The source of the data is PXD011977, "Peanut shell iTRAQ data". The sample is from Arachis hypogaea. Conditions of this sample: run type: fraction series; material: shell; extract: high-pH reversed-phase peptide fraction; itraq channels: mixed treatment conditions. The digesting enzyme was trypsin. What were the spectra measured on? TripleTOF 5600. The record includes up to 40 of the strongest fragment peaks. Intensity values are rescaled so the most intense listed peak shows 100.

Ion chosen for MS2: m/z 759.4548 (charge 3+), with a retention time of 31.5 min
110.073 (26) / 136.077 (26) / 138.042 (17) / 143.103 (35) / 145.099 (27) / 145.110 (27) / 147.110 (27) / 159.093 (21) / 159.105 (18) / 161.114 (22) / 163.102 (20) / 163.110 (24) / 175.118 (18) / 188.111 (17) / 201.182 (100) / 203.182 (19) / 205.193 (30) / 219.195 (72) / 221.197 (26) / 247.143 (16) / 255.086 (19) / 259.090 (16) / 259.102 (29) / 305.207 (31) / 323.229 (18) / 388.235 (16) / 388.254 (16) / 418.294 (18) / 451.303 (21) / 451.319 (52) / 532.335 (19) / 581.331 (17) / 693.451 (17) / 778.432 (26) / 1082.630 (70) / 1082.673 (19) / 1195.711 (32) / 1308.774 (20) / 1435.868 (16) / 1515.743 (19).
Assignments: 451.319 = y1 | 532.335 = y6-H2O++ | 693.451 = y3 | 1082.630 = b4 | 1195.711 = b5 | 1308.774 = b6
Proposed peptides:
1) [+304.2054]-TK[+304.2054]EDIIQFIEK[+304.2054] [0.99]
Formula: C83[13C]21H174N23[15N]3O29; Monoisotopic mass: 2275.3556 Da; Matched intensity: 19%; Backbone bonds with an ion: 5 of 10; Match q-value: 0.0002; Species: Arachis hypogaea; Stretches of unproven order: T1-D4, Q7-F8, I9-E10